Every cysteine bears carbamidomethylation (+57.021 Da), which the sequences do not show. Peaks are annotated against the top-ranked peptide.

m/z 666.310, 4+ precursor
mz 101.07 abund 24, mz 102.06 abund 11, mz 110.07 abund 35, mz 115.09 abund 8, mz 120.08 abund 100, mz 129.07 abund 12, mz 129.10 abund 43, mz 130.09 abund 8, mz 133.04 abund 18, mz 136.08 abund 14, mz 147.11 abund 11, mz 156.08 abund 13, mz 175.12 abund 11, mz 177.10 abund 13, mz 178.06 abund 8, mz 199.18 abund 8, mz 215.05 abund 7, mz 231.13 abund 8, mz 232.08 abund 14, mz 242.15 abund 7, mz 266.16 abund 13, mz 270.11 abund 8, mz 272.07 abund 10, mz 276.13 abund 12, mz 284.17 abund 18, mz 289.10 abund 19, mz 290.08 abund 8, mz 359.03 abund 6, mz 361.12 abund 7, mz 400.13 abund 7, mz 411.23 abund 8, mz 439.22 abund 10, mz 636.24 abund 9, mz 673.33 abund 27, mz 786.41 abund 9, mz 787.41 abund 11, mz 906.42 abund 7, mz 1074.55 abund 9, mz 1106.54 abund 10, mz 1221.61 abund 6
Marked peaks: y1 +K = 147.11, y2 +H = 284.17, y9 = 1074.55, y10 +F = 1221.61, b2 +AC = 232.08, b3 +E = 361.12, b6 +FAG = 636.24, y1-H2O = 129.10, y1-NH3 = 130.09, y2-H2O = 266.16, int(FAG) = 276.13, Imm-Q = 101.07, Imm-E = 102.06, Imm-H = 110.07, Imm-F = 120.08, Imm-C(cam) = 133.04
Suggested sequence: ACEFAGFQCQIQFGPHNEQKHK at M+1 (0.90)
Modified residues: only the fixed ones | Molecular formula: C116H169N35O34S2 | Cleavages seen: 7 of 21 | Source protein: Talin-1 (TLN1, Q9Y490) | Location: 235-256 | Organism: Homo sapiens

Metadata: The biological source of the sample is Homo sapiens. Experimental condition: material: peripheral blood mononuclear cells; treatment: inflammatory stimulation; extract: cytoplasmic protein fraction; method: Q Exactive, shotgun LC-MS/MS. Digested with trypsin. Peptide fragmentation: HCD.